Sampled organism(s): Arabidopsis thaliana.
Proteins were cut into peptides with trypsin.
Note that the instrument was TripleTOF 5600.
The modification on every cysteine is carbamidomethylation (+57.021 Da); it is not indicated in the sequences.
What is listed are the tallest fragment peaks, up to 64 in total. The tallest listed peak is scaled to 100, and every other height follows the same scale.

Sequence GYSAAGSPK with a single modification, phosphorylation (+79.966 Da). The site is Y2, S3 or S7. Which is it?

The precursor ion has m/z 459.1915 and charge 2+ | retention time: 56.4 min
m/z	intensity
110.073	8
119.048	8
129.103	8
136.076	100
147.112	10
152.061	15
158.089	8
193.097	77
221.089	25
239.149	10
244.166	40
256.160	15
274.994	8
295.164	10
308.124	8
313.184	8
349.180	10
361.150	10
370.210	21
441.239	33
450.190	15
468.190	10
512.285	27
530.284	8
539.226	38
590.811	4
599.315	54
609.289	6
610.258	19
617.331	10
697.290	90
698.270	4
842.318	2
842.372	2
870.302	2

It is S7, and not S3, that fits y4 at 468.190, y5 at 539.226 and y6 at 610.258. The evidence from b2 at 221.089, y5 at 539.226 and y7 at 697.290 fits S7 and not Y2. GYSAAGS(ph)PK, modified at S7.

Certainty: 99%
Fragment matches:
y1-H2O 129.103
imm(Y) 136.076
y1 147.112
a2 193.097
b2 221.089
y2 244.166
b3 308.124
y3-H3PO4 313.184
b4-H2O 361.150
y4-H3PO4 370.210
y5-H3PO4 441.239
y4 468.190
y6-H3PO4 512.285
y5 539.226
y7-H3PO4 599.315
y6 610.258
y7 697.290